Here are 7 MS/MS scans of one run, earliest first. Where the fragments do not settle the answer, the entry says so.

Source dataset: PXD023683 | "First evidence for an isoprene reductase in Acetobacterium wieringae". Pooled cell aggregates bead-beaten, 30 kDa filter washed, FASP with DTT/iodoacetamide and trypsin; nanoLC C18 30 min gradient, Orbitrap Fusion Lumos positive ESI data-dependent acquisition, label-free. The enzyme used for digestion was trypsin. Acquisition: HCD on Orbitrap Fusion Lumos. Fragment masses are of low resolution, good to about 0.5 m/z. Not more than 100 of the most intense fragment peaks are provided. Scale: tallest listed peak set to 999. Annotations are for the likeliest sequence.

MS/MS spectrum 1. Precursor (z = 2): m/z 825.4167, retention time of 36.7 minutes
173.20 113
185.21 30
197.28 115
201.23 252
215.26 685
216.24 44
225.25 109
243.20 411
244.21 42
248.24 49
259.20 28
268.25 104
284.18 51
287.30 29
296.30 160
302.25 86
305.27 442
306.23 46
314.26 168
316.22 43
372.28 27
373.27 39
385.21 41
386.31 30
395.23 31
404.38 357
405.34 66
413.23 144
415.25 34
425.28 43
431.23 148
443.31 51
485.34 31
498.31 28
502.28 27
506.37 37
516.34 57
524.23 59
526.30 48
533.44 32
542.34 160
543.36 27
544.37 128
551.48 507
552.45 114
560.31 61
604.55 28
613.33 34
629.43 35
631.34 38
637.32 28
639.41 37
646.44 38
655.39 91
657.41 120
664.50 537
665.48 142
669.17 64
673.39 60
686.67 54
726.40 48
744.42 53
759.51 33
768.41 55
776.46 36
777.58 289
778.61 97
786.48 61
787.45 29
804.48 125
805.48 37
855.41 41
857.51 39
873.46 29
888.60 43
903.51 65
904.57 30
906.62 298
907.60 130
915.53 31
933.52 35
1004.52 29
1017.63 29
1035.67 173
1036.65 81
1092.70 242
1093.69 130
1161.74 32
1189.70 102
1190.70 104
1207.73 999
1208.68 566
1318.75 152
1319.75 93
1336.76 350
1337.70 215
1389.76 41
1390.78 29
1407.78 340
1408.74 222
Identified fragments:
248.24 → y2 +TK
305.27 → y3 +G
404.38 → y4 +V
551.48 → y5 +F
664.50 → y6 +L
777.58 → y7 +I
906.62 → y8 +E
1035.67 → y9 +E
1092.70 → y10 +G
1207.73 → y11 +N[Deamidated]
604.55 → y11^2+
1336.76 → y12 +E
1407.78 → y13 +A
243.20 → b2 +EL
314.26 → b3 +A
443.31 → b4 +E
744.42 → b7 +N[Deamidated]GE
873.46 → b8 +E
287.30 → y3-H2O
533.44 → y5-H2O
646.44 → y6-H2O
759.51 → y7-H2O
888.60 → y8-H2O
1017.63 → y9-H2O
1189.70 → y11-H2O
1190.70 → y11-NH3
1318.75 → y12-H2O
1389.76 → y13-H2O
225.25 → b2-H2O
296.30 → b3-H2O
425.28 → b4-H2O
726.40 → b7-H2O
855.41 → b8-H2O
215.26 → a2
415.25 → a4
405.34 → y4 iso1
552.45 → y5 iso1
665.48 → y6 iso1
778.61 → y7 iso1
907.60 → y8 iso1
1036.65 → y9 iso1
1093.69 → y10 iso1
1208.68 → y11 iso1
1337.70 → y12 iso1
1408.74 → y13 iso1
Best candidate: ELAEN[Deamidated]GEEILFVGTK
Posterior probability: 0.98
Calculated mass: 1648.8196 Da | Matched intensity: 72% | Measured neutral mass: 1648.819 Da

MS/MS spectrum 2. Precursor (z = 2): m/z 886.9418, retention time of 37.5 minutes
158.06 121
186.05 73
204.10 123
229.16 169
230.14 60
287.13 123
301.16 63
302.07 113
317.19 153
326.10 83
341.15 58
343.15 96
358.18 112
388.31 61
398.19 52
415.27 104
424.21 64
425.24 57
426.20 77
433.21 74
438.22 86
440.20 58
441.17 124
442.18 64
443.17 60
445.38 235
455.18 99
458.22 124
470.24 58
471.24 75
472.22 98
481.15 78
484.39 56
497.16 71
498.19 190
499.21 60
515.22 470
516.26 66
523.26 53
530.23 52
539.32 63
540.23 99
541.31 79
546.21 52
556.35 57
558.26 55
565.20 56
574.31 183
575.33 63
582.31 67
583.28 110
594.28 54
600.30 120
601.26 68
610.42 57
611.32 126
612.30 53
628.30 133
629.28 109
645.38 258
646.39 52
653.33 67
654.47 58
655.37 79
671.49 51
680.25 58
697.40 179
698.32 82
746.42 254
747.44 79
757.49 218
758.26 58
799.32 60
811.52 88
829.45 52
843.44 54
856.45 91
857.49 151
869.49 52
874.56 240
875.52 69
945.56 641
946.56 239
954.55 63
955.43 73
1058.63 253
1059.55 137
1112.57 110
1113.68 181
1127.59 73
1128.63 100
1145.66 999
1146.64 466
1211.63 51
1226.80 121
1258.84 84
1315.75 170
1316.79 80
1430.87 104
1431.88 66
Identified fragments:
204.10 → y2 +GK
317.19 → y3 +L
388.31 → y4 +A
445.38 → y5 +G
574.31 → y6 +E
645.38 → y7 +A
746.42 → y8 +T
874.56 → y9 +Q
945.56 → y10 +A
1058.63 → y11 +L
1145.66 → y12 +S
1258.84 → y13 +I
1315.75 → y14 +G
1430.87 → y15 +D
158.06 → b1 +[Carbamyl]-N
229.16 → b2 +A
343.15 → b3 +N
458.22 → b4 +D
515.22 → b5 +G
628.30 → b6 +I
556.35 → y6-H2O
856.45 → y9-H2O
857.49 → y9-NH3
1127.59 → y12-H2O
326.10 → b3-NH3
440.20 → b4-H2O
441.17 → b4-NH3
497.16 → b5-H2O
498.19 → b5-NH3
610.42 → b6-H2O
611.32 → b6-NH3
697.40 → b7-H2O
811.52 → b8-NH3
600.30 → a6
1128.63 → b11 or y12-NH3
499.21 → b5-NH3 iso1
516.26 → b5 iso1
575.33 → y6 iso1
612.30 → b6-NH3 iso1
646.39 → y7 iso1
747.44 → y8 iso1
875.52 → y9 iso1
946.56 → y10 iso1
1059.55 → y11 iso1
1146.64 → y12 iso1
1316.79 → y14 iso1
1431.88 → y15 iso1
Best candidate: [Carbamyl]-NANDGISLAQTAEGALGK
Posterior probability: 0.65
Measured neutral mass: 1771.869 Da

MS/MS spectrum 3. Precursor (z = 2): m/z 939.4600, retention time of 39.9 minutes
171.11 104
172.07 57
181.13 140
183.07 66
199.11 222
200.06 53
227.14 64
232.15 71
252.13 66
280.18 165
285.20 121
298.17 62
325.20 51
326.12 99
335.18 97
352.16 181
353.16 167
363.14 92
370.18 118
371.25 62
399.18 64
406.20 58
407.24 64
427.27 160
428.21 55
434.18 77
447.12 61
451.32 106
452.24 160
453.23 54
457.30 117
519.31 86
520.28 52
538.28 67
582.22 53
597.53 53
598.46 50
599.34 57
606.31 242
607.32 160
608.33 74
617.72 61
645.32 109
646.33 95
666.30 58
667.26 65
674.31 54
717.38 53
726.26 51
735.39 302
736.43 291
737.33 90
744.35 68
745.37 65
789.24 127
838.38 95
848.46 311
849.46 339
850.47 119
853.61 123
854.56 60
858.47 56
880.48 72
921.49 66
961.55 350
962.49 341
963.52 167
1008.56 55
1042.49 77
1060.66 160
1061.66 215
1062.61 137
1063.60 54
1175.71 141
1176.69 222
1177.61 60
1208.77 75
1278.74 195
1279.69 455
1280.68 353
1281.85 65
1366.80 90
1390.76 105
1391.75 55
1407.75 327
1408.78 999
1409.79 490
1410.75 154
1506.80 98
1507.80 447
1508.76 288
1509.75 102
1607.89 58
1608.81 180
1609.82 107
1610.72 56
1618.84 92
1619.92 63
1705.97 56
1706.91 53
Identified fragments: none
Best candidate: unidentified
Measured neutral mass: 1876.905 Da

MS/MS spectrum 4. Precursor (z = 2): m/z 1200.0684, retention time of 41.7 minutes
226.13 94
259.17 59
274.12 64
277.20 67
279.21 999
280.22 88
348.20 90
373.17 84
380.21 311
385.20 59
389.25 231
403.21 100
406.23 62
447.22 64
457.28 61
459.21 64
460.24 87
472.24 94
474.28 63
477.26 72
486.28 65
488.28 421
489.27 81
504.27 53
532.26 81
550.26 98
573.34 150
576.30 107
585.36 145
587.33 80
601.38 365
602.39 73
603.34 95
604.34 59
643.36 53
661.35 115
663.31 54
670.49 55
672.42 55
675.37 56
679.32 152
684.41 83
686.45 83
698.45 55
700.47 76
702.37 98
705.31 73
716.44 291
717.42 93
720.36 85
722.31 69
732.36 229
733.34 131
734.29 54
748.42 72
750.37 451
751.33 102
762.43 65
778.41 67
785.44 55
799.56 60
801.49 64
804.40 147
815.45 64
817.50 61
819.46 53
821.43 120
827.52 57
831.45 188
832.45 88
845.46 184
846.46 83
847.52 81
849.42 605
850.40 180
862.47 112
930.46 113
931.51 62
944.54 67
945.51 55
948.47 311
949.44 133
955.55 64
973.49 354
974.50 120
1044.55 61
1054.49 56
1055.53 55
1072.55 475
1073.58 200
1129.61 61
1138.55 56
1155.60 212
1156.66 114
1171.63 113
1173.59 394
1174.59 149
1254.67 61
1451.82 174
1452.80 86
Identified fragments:
279.21 → y2 +PY
380.21 → y3 +T
1451.82 → y12
274.12 → b3 +SGE
403.21 → b4 +E
550.26 → b5 +F
679.32 → b6 +E
750.37 → b7 +A
849.42 → b8 +V
948.47 → b9 +V
1173.59 → b11 +PQ
385.20 → b4-H2O
532.26 → b5-H2O
661.35 → b6-H2O
732.36 → b7-H2O
831.45 → b8-H2O
930.46 → b9-H2O
1155.60 → b11-H2O
722.31 → a7
821.43 → a8
733.34 → b7-H2O iso1
751.33 → b7 iso1
832.45 → b8-H2O iso1
850.40 → b8 iso1
949.44 → b9 iso1
1156.66 → b11-H2O iso1
1174.59 → b11 iso1
1452.80 → y12 iso1
Best candidate: SGEEFEAVVPQYVIDEQVTPY
Posterior probability: 0.98
Calculated mass: 2398.1216 Da | Matched intensity: 44% | Measured neutral mass: 2398.122 Da

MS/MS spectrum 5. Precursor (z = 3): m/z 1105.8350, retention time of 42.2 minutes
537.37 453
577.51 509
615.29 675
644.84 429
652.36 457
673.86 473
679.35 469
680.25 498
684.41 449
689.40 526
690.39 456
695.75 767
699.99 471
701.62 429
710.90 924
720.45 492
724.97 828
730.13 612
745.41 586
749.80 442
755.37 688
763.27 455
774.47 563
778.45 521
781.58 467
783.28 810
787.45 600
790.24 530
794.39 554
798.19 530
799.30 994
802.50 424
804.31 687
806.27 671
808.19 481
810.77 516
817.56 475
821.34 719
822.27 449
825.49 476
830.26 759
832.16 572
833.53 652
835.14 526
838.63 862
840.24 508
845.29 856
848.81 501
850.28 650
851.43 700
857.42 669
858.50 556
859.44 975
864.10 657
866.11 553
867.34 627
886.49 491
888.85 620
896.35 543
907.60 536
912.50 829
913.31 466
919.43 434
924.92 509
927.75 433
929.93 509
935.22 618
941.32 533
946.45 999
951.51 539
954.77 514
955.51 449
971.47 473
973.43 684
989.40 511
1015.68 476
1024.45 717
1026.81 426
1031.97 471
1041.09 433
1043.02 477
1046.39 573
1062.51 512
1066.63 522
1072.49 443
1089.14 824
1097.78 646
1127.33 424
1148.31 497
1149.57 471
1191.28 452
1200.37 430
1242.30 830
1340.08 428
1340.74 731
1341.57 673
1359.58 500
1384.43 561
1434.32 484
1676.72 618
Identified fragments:
1676.72 → y17
1097.78 → y22^2+
1148.31 → y23^2+ +T
1242.30 → y25^2+ +GM
1340.08 → y27^2+ +PV
1434.32 → y29^2+ +TS
864.10 → b17^2+
Best candidate: EFGDTSPVGMTFGELASMTGGGVQTPGFMGHGR
Posterior probability: 0.60
Measured neutral mass: 3314.483 Da

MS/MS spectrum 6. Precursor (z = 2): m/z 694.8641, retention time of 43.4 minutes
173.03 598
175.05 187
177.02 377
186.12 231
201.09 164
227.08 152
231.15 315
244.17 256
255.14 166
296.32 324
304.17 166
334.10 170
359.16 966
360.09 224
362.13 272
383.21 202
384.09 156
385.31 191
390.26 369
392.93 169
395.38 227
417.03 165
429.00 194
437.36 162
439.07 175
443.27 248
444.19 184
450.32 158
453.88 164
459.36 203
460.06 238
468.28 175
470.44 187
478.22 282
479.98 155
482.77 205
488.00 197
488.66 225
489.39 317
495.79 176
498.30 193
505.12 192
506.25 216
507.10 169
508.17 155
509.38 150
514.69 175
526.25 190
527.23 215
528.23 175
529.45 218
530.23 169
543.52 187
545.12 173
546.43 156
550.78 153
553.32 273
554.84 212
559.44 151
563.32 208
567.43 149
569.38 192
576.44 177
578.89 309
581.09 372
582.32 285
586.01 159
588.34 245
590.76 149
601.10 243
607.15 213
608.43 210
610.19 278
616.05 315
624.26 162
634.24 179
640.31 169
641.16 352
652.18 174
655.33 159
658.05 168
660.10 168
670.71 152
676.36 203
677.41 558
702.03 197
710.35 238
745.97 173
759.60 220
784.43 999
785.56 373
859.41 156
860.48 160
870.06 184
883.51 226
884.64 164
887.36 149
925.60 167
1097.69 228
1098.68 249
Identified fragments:
390.26 → y3 +WGK
489.39 → y4 +V
588.34 → y5 +V
784.43 → y7 +PV
392.93 → y7^2+
883.51 → y8 +V
173.03 → b1 +[Carbamyl]-E
244.17 → b2 +A
359.16 → b3 +D
506.25 → b4 +F
186.12 → y2-H2O
478.22 → a4
360.09 → b3 iso1
785.56 → y7 iso1
884.64 → y8 iso1
Best candidate: [Carbamyl]-EADFVPVVVWGK
Posterior probability: 0.90
Calculated mass: 1387.7136 Da | Matched intensity: 24% | Measured neutral mass: 1387.714 Da

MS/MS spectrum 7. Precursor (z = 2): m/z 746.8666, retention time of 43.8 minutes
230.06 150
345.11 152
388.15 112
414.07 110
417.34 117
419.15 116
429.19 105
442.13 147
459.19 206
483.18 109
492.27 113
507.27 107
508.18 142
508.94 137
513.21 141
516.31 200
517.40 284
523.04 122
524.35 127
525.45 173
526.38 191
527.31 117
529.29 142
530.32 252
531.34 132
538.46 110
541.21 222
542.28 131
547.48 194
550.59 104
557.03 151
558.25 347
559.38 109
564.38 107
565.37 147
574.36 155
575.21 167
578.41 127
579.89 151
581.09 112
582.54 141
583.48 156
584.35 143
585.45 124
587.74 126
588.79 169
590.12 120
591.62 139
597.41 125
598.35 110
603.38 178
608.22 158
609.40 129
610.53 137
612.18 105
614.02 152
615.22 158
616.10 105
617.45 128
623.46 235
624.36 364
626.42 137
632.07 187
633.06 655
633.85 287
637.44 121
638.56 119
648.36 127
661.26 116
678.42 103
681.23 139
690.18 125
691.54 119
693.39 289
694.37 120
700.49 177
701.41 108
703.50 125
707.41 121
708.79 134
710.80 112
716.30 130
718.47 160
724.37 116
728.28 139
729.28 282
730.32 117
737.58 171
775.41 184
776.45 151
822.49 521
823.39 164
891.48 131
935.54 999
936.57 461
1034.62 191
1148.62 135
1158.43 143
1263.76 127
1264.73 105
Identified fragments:
417.34 → y3 +LER
530.32 → y4 +I
693.39 → y5 +Y
822.49 → y6 +E
935.54 → y7 +I
1034.62 → y8 +V
1148.62 → y9 +N
1263.76 → y10 +D
230.06 → b2 +NN[Deamidated]
345.11 → b3 +D
459.19 → b4 +N
558.25 → b5 +V
442.13 → b4-NH3
541.21 → b5-NH3
559.38 → b5 iso1
694.37 → y5 iso1
823.39 → y6 iso1
936.57 → y7 iso1
1264.73 → y10 iso1
Best candidate: NN[Deamidated]DNVIEYILER
Posterior probability: 0.70
Alternative assignments: N[Deamidated]NDNVIEYILER [0.25]
Measured neutral mass: 1491.719 Da